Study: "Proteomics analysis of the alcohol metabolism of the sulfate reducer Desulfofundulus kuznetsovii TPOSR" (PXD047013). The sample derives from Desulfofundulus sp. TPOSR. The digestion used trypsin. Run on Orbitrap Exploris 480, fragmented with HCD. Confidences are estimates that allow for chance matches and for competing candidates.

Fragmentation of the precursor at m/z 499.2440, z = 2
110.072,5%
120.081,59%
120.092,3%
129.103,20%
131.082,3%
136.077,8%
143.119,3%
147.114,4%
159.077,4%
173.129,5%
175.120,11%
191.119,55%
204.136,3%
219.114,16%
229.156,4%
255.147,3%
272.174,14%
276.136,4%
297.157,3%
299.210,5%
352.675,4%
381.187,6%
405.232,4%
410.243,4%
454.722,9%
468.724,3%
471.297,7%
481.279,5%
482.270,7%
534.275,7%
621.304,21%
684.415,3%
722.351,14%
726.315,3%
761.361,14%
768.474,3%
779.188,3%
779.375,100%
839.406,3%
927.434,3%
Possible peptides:
1. AFGTSEMVR, 0.99
Calculated monoisotopic mass: 996.4699 Da
Error: +3.6 ppm
Share of listed intensity explained: 72%
Backbone bonds with an ion: 6 of 8
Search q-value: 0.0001
Protein match: Glycosyltransferase involved in cell wall bisynthesis (SAMN02745219_00889, A0A1M6DFF7)
Position in protein: 308-316
Precursor neutral mass: 996.473 Da
Order not shown by the fragments: A1-F2, M7-V8
Fragment annotation: [(120.081, "immonium F"), (131.082, "GT-CO internal"), (159.077, "GT internal"), (175.120, "y1+"), (191.119, "a2+"), (219.114, "b2+"), (276.136, "b3+"), (352.675, "y6-H2O++"), (381.187, "y7-H2O++"), (405.232, "y3+"), (454.722, "y8-H2O++"), (534.275, "y4+"), (621.304, "y5+"), (722.351, "y6+"), (761.361, "y7-H2O+"), (779.375, "y7+")]